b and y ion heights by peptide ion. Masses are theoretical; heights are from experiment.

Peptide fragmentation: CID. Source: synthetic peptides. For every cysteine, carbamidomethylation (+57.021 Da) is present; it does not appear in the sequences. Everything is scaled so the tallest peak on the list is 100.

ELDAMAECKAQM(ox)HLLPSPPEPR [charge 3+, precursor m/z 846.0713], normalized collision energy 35
272.172 = 9 <y2>
298.164 = 1 <y5 2+>
341.680 = 2 <y6 2+>
358.161 = 2 <b3>
390.206 = 2 <y7 2+>
401.214 = 1 <y3>
429.198 = 3 <b4>
446.748 = 1 <y8 2+>
498.267 = 2 <y4>
524.726 = 2 <b9 2+>
560.238 = 4 <b5>
571.819 = 4 <y10 2+>
595.320 = 8 <y5>
624.273 = 1 <b11 2+>
631.276 = 5 <b6>
645.337 = 4 <y11 2+>
682.352 = 5 <y6>
697.791 = 6 <b12 2+>
709.366 = 3 <y12 2+>
744.885 = 4 <y13 2+>
760.318 = 5 <b7>
766.321 = 13 <b13 2+>
779.405 = 100 <y7>
808.932 = 12 <y14 2+>
822.863 = 18 <b14 2+>
879.405 = 44 <b15 2+>
888.948 = 4 <y15 2+>
892.489 = 31 <y8>
920.349 = 3 <b8>
927.931 = 2 <b16 2+>
953.469 = 11 <y16 2+>
971.447 = 8 <b17 2+>
988.988 = 24 <y17 2+>
1005.573 = 7 <y9>
1019.973 = 1 <b18 2+>
1048.444 = 2 <b9>
1054.508 = 13 <y18 2+>
1068.500 = 2 <b19 2+>
1090.026 = 2 <y19 2+>
1119.481 = 4 <b10>
1133.021 = 41 <b20 2+>
1142.632 = 4 <y10>
1147.540 = 8 <y20 2+>
1181.547 = 3 <b21 2+>
1247.539 = 2 <b11>
1394.575 = 2 <b12>
1757.802 = 2 <b15>

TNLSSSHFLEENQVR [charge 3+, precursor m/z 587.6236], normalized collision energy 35
216.098 = 12 <b2>
274.187 = 3 <y2>
329.182 = 6 <b3>
364.172 = 1 <b7 2+>
402.246 = 2 <y3>
416.214 = 1 <b4>
494.248 = 4 <b9 2+>
516.289 = 8 <y4>
517.767 = 2 <y8 2+>
558.770 = 5 <b10 2+>
623.291 = 3 <b11 2+>
629.812 = 5 <y10 2+>
645.331 = 8 <y5>
673.328 = 30 <y11 2+>
680.312 = 2 <b12 2+>
716.844 = 84 <y12 2+>
744.342 = 4 <b13 2+>
773.386 = 100 <y13 2+>
774.374 = 15 <y6>
793.876 = 6 <b14 2+>
830.408 = 5 <y14 2+>
887.458 = 3 <y7>
987.489 = 1 <b9>
1034.526 = 1 <y8>

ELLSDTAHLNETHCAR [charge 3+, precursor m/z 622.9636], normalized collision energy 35
243.134 = 3 <b2>
272.126 = 2 <y4 2+>
322.650 = 5 <y5 2+>
356.218 = 2 <b3>
406.187 = 5 <y3>
444.193 = 3 <y7 2+>
500.735 = 5 <y8 2+>
543.246 = 6 <y4>
558.277 = 2 <b5>
569.265 = 15 <y9 2+>
604.783 = 28 <y10 2+>
612.299 = 2 <b11 2+>
644.293 = 4 <y5>
655.307 = 32 <y11 2+>
712.820 = 39 <y12 2+>
756.336 = 100 <y13 2+>
773.336 = 2 <y6>
812.878 = 66 <y14 2+>
869.420 = 1 <y15 2+>
887.379 = 1 <y7>

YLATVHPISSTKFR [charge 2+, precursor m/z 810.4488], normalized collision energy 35
277.155 = 4 <b2>
322.187 = 2 <y2>
348.192 = 2 <b3>
449.239 = 3 <b4>
450.282 = 2 <y3>
468.269 = 3 <y8 2+>
491.771 = 5 <b9 2+>
536.799 = 12 <y9 2+>
548.308 = 3 <b5>
551.330 = 2 <y4>
586.333 = 2 <y10 2+>
636.857 = 6 <y11 2+>
638.362 = 4 <y5>
672.375 = 19 <y12 2+>
685.367 = 28 <b6>
725.394 = 8 <y6>
728.917 = 2 <y13 2+>
782.420 = 3 <b7>
838.478 = 5 <y7>
895.504 = 3 <b8>
935.531 = 100 <y8>
982.536 = 1 <b9>
1072.590 = 64 <y9>
1171.658 = 6 <y10>
1272.706 = 3 <y11>
1298.710 = 1 <b12>
1343.743 = 2 <y12>
1445.779 = 1 <b13>

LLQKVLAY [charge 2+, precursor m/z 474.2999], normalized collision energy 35
182.081 = 31 <y1>
227.175 = 34 <b2>
253.118 = 24 <y2>
355.234 = 9 <b3>
361.216 = 14 <y6 2+>
366.202 = 4 <y3>
383.763 = 6 <b7 2+>
417.758 = 9 <y7 2+>
465.271 = 9 <y4>
483.329 = 2 <b4>
582.397 = 6 <b5>
593.366 = 20 <y5>
695.481 = 33 <b6>
721.424 = 100 <y6>
766.519 = 51 <b7>
834.508 = 3 <y7>

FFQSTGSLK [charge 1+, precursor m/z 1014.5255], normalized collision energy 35
295.144 = 5 <b2>
347.229 = 15 <y3>
404.250 = 43 <y4>
423.203 = 22 <b3>
505.298 = 61 <y5>
510.235 = 10 <b4>
592.330 = 100 <y6>
611.282 = 6 <b5>
668.304 = 12 <b6>
720.389 = 44 <y7>
755.336 = 17 <b7>
867.457 = 16 <y8>
868.420 = 28 <b8>

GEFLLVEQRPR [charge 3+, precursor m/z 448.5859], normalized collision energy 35
187.071 = 11 <b2>
272.172 = 2 <y2>
278.669 = 8 <y4 2+>
334.140 = 10 <b3>
343.191 = 6 <y5 2+>
392.725 = 16 <y6 2+>
505.809 = 26 <y8 2+>
560.308 = 5 <b5>
579.343 = 100 <y9 2+>
659.376 = 2 <b6>

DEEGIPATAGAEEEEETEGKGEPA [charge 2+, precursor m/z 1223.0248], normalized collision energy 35
431.141 = 7 <b4>
501.267 = 2 <y5>
544.225 = 13 <b5>
558.288 = 8 <y6>
687.331 = 3 <y7>
712.315 = 2 <b7>
788.378 = 7 <y8>
813.362 = 3 <b8>
867.371 = 1 <y17 2+>
884.400 = 7 <b9>
917.421 = 5 <y9>
941.421 = 2 <b10>
951.416 = 100 <y19 2+>
1007.958 = 7 <y20 2+>
1012.458 = 4 <b11>
1036.943 = 9 <b20 2+>
1046.464 = 6 <y10>
1100.990 = 8 <y22 2+>
1129.975 = 49 <b22 2+>
1141.501 = 3 <b12>
1165.511 = 8 <y23 2+>
1175.506 = 5 <y11>
1178.501 = 8 <b23 2+>
1270.543 = 3 <b13>
1304.549 = 7 <y12>
1399.586 = 3 <b14>
1433.591 = 7 <y13>
1504.629 = 4 <y14>
1528.629 = 3 <b15>
1561.650 = 24 <y15>
1632.687 = 13 <y16>
1657.671 = 5 <b16>
1733.735 = 13 <y17>
1758.719 = 2 <b17>
1804.772 = 2 <y18>
1887.761 = 7 <b18>
1901.825 = 69 <y19>
1944.783 = 1 <b19>

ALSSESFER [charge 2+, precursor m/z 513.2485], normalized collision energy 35
175.119 = 2 <y1>
185.128 = 19 <b2>
272.160 = 6 <b3>
304.162 = 4 <y2>
359.193 = 2 <b4>
421.188 = 14 <y7 2+>
451.230 = 7 <y3>
477.730 = 3 <y8 2+>
488.235 = 10 <b5>
538.262 = 23 <y4>
575.267 = 3 <b6>
667.305 = 11 <y5>
722.336 = 1 <b7>
754.337 = 16 <y6>
841.369 = 100 <y7>
851.378 = 3 <b8>